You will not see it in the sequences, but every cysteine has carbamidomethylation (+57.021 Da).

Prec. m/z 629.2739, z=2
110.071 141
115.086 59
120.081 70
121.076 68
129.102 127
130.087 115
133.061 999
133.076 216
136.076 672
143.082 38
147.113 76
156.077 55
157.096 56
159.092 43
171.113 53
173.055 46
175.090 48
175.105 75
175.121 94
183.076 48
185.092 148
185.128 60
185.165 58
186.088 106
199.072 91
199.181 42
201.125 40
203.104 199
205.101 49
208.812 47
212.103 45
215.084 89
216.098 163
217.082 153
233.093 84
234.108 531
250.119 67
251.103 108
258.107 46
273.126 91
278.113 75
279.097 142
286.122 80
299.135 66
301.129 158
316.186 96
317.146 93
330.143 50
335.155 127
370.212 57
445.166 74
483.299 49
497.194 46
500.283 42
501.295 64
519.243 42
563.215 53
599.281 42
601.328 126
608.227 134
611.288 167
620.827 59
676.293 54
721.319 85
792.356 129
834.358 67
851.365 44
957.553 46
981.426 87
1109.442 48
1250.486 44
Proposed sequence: YDGSGQIAMTTN (99%)
Mods: none
Error: -0.8 ppm
Matched intensity: 54%
Bond coverage: 7 of 11
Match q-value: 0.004
Taxon: Homo sapiens
Observed mass: 1256.533 Da
Cleavage: one end was not made by the enzyme
Order not fixed by the main ion series: Y1-D2, G3-Q6
Labelled peaks: y(1) at 133.061, Imm-Y at 136.076, y(2) at 234.108, int(TT) at 203.104, y(2)-18 at 216.098, y(2)-17 at 217.082, int(TT-18) at 185.092, b(2) at 279.097, b(6) at 608.227, b(8) at 792.356, y(3) at 335.155, a(2) at 251.103, int(GQ) at 186.088, y(3)-18 at 317.146, int(MT-18) at 215.084, b(7) at 721.319, int(MT) at 233.093, int(IA) at 185.128, int(GSGQ) at 330.143, int(MT-28) at 205.101, int(DG) at 173.055

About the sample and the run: Taxonomy: Homo sapiens. The protease used was trypsin. Run on Orbitrap Exploris 480, fragmented with HCD.